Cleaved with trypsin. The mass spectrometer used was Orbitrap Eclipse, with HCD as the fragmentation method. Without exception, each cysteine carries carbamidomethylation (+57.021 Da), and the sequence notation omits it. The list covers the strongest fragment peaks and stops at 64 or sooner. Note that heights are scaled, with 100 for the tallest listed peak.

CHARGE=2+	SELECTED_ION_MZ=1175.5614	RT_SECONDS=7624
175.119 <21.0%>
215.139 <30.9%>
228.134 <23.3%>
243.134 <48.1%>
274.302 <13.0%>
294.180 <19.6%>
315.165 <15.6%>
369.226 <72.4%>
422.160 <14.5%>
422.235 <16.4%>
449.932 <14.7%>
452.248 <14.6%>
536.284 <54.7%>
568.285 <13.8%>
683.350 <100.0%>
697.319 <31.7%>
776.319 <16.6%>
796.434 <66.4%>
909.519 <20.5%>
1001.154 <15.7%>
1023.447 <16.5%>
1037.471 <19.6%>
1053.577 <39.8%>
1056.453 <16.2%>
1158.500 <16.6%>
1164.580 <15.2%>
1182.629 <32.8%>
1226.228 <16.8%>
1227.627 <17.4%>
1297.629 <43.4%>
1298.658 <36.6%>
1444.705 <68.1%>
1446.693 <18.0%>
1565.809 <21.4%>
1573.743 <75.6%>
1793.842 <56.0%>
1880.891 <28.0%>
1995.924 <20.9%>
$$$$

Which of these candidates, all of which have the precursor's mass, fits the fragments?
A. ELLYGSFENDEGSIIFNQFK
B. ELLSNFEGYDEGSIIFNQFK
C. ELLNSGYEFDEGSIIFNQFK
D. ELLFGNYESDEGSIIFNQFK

The answer is ELLNSGYEFDEGSIIFNQFK, option C.

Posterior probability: 99%
Explained peaks: {"294.180": "y2 +FK", "422.235": "y3 +Q", "536.284": "y4 +N", "683.350": "y5 +F", "796.434": "y6 +I", "909.519": "y7 +I", "1053.577": "y9 +GS", "1182.629": "y10 +E", "1297.629": "y11 +D", "1444.705": "y12 +F", "1573.743": "y13 +E", "1793.842": "y15 +GY", "1880.891": "y16 +S", "243.134": "b2 +EL", "452.248": "b4-18", "215.139": "a2", "228.134": "int. LN", "315.165": "int. LNS"}